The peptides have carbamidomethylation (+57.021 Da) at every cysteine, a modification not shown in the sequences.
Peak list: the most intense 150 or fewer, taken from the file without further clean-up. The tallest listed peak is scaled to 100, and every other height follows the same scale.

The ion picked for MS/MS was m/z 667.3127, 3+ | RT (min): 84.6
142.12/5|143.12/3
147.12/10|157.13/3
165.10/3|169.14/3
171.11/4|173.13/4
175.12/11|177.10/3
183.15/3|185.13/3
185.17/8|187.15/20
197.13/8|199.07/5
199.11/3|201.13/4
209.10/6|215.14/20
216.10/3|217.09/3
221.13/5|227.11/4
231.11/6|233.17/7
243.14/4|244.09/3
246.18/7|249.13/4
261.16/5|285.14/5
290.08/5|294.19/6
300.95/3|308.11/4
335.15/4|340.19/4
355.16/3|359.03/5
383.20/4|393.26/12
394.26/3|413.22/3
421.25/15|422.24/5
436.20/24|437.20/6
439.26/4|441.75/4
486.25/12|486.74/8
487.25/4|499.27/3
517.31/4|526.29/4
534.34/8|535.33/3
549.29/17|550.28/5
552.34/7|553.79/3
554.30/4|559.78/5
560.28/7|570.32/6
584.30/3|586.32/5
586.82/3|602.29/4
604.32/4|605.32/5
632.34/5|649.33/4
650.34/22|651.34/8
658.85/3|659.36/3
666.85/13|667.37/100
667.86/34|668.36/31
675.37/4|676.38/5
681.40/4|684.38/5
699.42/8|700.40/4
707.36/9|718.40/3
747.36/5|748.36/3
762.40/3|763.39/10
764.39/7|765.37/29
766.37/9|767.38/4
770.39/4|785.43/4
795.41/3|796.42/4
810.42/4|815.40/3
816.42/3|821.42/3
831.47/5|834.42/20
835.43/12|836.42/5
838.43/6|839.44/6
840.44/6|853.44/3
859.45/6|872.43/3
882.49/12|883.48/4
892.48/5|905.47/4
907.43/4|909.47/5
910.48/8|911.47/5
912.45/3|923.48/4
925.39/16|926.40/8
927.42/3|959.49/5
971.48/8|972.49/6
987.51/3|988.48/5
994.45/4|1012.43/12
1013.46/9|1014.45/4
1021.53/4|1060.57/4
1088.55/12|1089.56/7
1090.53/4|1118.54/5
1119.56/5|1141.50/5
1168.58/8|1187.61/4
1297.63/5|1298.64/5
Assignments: 765.37 (y6), 436.20 (y3), 650.34 (y5), 549.29 (y4), 925.39 (y7), 421.25 (b4-H2O), 1012.43 (y8), 175.12 (y1), 766.37 (y6 M+1), 534.34 (b5-H2O), 699.42 (b6), 651.34 (y5 M+1), 552.34 (b5), 859.45 (b7), 437.20 (y3 M+1), 747.36 (y6-H2O), 632.34 (y5-H2O), 988.48 (b8), 439.26 (b4), 340.19 (b3), 227.11 (b2), 767.38 (y6 M+2), 681.40 (b6-H2O), 335.15 (y2), 199.11 (a2), 927.42 (y15-NH3^2), 748.36 (y6-H2O M+1)
Call: EPLVLFCESCDTLTCR
Match confidence: near certain
Alternative assignments: -
Modified residues: only the fixed ones
Chemical formula: C83H134N22O29S3
Precursor error: +15.7 ppm
Matched intensity: 23%
Backbone bonds with an ion: 14 of 15
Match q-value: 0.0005
Protein: Transcription intermediary factor 1-beta (TRIM28, Q13263)
Residues: 215-230
Species: Homo sapiens

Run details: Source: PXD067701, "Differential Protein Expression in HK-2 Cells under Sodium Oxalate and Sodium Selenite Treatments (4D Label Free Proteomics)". Sample origin: Homo sapiens. The sample: strain: HK-2; material: cells. The enzyme used for digestion was trypsin. Acquisition details: instrument Q Exactive, fragmentation HCD.